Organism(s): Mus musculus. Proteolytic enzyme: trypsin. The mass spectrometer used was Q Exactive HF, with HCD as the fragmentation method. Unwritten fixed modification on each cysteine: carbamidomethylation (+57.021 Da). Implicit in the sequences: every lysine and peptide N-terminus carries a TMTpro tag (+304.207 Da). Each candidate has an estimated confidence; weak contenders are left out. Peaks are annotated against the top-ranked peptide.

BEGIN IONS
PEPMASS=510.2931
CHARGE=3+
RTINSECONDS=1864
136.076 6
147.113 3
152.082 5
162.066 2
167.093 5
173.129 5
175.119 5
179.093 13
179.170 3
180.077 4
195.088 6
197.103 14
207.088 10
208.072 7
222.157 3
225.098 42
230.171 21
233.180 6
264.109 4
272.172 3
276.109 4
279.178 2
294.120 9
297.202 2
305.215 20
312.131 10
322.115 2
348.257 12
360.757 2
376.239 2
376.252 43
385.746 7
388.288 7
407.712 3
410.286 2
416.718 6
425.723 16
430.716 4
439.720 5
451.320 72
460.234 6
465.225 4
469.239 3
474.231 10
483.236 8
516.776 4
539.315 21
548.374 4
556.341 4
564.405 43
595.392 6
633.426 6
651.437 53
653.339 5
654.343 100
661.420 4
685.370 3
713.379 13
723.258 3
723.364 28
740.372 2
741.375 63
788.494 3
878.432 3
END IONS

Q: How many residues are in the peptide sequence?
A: 8 residues in total.

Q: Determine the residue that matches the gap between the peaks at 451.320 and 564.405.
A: Gap 113.085: leucine or isoleucine (L/I), residue mass 113.084.

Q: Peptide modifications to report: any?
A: No, none to report.

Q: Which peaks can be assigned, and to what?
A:
| m/z | ion |
|---|---|
| 136.076 | imm. Y |
| 197.103 | internal SH-CO |
| 207.088 | internal SH-H2O |
| 225.098 | internal SH |
| 294.120 | internal SHS-H2O |
| 305.215 | whole tag |
| 312.131 | internal SHS |
| 348.257 | a1 |
| 376.252 | b1 |
| 385.746 | y4-H2O 2+ |
| 430.716 | b5-H2O 2+ |
| 439.720 | b5 2+ |
| 451.320 | y1 |
| 474.231 | b6-H2O 2+ |
| 483.236 | b6 2+ |
| 539.315 | b2 |
| 564.405 | y2 |
| 633.426 | y3-H2O |
| 651.437 | y3 |
| 654.343 | b3 |
| 713.379 | a4 |
| 723.364 | b4-H2O |
| 741.375 | b4 |
| 788.494 | y4 |
| 878.432 | b5 |

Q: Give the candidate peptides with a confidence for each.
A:
1. AYDSHSLK (prob. 99%)

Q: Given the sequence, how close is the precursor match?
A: The error is +2.1 ppm, given a calculated m/z of 510.2920.

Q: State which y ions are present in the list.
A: y1, y2, y3 and y4.

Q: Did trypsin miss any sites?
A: It has none.